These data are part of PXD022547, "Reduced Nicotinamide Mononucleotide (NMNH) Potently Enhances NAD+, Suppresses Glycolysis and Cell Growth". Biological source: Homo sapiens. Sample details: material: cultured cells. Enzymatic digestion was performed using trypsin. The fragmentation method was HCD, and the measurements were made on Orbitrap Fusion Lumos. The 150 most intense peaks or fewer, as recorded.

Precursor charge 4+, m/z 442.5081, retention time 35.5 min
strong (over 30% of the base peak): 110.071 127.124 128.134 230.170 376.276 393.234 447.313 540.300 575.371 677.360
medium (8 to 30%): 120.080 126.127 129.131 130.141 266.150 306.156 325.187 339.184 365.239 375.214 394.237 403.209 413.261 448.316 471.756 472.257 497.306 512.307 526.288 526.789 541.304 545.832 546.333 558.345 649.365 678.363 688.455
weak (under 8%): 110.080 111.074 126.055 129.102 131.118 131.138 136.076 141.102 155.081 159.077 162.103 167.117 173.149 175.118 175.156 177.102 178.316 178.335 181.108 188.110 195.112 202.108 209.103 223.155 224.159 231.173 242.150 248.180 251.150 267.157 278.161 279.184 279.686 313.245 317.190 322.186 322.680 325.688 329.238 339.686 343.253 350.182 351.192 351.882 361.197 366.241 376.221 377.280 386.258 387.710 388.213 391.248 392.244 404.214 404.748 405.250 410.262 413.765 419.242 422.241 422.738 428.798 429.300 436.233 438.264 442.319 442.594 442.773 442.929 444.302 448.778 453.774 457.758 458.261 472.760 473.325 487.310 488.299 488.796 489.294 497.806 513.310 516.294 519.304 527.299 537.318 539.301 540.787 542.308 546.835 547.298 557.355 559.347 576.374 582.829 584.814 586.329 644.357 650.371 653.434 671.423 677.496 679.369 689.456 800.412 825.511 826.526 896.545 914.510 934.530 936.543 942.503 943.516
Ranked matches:
  (tmt)-YFHPPAHLQAK(tmt) (99%)
Molecular formula: C79[13C]8H129N19[15N]2O18
Share of listed intensity explained: 81%
Bonds covered: 10 of 10
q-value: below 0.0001
Precursor neutral mass: 1766.003 Da
Residues whose order the peaks leave open: none
Fragment matches: 110.071 H immonium, 540.300 b(2), 447.313 y(2), 393.234 b(1), 677.360 b(3), 230.170 tag ion, 127.124 tag reporter, 575.371 y(3), 376.276 y(1), 128.134 tag reporter, 558.345 y(3)-NH3, 512.307 a(2), 688.455 y(4), 545.832 y(8)^2, 126.127 tag reporter, 649.365 a(3), 541.304 b(2) 13C, 471.756 b(6)^2, 403.209 internal HPPA, 678.363 b(3) 13C, 129.131 tag reporter, 365.239 a(1), 497.306 y(7)^2, 130.141 tag reporter, 546.333 y(8)^2 13C, 448.316 y(2) 13C, 339.184 b(3)^2, 413.261 y(5)^2, 394.237 b(1) 13C, 306.156 internal PAH, 120.080 F immonium, 266.150 internal PPA, 472.257 b(6)^2 13C, 497.806 y(7)^2 13C, 251.150 internal HL, 576.374 y(3) 13C, 387.710 b(4)^2, 650.371 a(3) 13C, 689.456 y(4) 13C, 131.138 tag reporter, 209.103 internal AH, 339.686 b(3)^2 13C, 513.310 a(2) 13C, 559.347 y(3)-NH3 13C, 223.155 internal HL-CO, 377.280 y(1) 13C, 516.294 internal PPAHL, 419.242 internal PAHL, 942.503 b(6), 195.112 internal PP, 413.765 y(5)^2 13C, 111.074 H immonium 13C, 404.214 internal HPPA 13C, 231.173 tag ion 13C, 448.778 y(6)^2, 537.318 y(8)-NH3^2, 404.748 y(5)-NH3^2, 671.423 y(4)-NH3, 542.308 b(2) 13C2, 896.545 y(6), 546.835 y(8)^2 13C2, 825.511 y(5), 679.369 b(3) 13C2, 436.233 b(5)^2, 322.186 internal AHL, 242.150 internal LQ, 181.108 internal AH-CO, 167.117 internal PP-CO, 547.298 internal PAHLQ, 136.076 Y immonium, 914.510 a(6), 366.241 a(1) 13C, 388.213 b(4)^2 13C, 472.760 b(6)^2 13C2, 429.300 y(2)-H2O, 405.250 y(5)-NH3^2 13C